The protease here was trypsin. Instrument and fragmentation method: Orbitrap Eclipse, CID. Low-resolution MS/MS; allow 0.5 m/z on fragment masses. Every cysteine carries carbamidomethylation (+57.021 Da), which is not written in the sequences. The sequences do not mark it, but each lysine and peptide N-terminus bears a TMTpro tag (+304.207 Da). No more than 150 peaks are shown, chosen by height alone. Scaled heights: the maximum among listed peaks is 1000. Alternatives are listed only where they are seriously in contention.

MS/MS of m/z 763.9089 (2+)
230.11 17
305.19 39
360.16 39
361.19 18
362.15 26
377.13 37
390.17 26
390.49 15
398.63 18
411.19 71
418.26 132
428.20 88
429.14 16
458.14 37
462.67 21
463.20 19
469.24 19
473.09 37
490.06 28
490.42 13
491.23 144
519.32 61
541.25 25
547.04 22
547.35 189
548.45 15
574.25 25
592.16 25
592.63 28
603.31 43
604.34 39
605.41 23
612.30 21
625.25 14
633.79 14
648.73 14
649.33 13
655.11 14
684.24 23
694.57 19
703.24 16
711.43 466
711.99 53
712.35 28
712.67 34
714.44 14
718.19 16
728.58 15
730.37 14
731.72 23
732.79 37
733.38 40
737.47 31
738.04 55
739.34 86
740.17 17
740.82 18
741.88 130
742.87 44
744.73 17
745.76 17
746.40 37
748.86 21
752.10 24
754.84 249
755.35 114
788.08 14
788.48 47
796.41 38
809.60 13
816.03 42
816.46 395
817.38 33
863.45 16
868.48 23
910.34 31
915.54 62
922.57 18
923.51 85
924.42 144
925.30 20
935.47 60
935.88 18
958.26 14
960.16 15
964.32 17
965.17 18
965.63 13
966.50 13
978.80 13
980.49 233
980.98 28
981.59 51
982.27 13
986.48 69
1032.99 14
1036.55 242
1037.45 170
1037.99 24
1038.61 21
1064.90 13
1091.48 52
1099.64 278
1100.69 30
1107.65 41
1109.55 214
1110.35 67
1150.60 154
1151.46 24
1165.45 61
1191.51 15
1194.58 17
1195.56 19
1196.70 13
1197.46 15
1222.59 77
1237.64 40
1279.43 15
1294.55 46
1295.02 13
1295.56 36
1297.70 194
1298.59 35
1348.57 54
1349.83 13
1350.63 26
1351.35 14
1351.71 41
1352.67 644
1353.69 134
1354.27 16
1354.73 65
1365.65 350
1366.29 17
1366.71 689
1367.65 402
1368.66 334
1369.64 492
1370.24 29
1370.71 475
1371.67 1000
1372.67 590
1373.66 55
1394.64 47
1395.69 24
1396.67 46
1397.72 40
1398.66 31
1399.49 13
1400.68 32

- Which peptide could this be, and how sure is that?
  GETFGQLLSDR (0.99)

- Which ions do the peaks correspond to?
    1352.67 b10
  711.43 a4
  754.84 precursor-H2O 2+
  1036.55 y9
  1150.60 b8
  924.42 b6
  491.23 b2
  1353.69 b10 iso1
  739.34 b4
  1165.45 y10
  935.47 y8
  788.48 y7
  603.31 y5
  1237.64 b9
  360.16 y3-NH3
  796.41 b5
  377.13 y3
  362.15 b1
  574.25 b3-H2O
  1151.46 b8 iso1
  925.30 b6 iso1
  740.17 b4 iso1

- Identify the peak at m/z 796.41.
  The ion b5 gives the peak at m/z 796.41; it corresponds to the first 5 residues (GETFG), charge 1+.